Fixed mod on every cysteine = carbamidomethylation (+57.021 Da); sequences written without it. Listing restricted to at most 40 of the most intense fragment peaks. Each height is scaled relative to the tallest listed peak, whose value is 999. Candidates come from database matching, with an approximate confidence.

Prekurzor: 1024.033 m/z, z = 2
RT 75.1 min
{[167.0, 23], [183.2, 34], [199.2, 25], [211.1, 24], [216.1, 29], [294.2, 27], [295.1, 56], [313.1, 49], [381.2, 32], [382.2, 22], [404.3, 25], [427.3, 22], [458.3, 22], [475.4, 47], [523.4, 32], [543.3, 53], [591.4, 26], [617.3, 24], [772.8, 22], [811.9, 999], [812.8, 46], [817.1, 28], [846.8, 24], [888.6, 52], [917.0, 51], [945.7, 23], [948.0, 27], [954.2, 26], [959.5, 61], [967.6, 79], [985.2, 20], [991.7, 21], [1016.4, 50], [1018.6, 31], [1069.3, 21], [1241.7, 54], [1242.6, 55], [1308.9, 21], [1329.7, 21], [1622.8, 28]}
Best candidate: [Carbamyl]-ATPLPPVSPAEQAQAAASAAR
Probability correct: 40%
Alternatives: none of these [60%]
Identified fragments:
m/z 404.3: y4
m/z 475.4: y5
m/z 617.3: y7
m/z 1241.7: y13
m/z 811.9: y17++
m/z 216.1: b2
m/z 313.1: b3
m/z 523.4: b5
m/z 458.3: y5-NH3
m/z 199.2: b2-NH3

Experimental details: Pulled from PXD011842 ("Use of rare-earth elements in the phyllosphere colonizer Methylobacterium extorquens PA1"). Origin (species): Methylorubrum extorquens PA1. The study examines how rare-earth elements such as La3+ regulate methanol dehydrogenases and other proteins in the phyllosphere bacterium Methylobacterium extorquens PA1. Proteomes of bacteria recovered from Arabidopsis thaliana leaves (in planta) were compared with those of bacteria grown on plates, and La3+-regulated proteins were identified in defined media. Digestion of the proteins employed trypsin. The measurements used Orbitrap Fusion as the mass spectrometer and HCD for fragmentation. The fragment scans are low resolution (about ±0.5 m/z).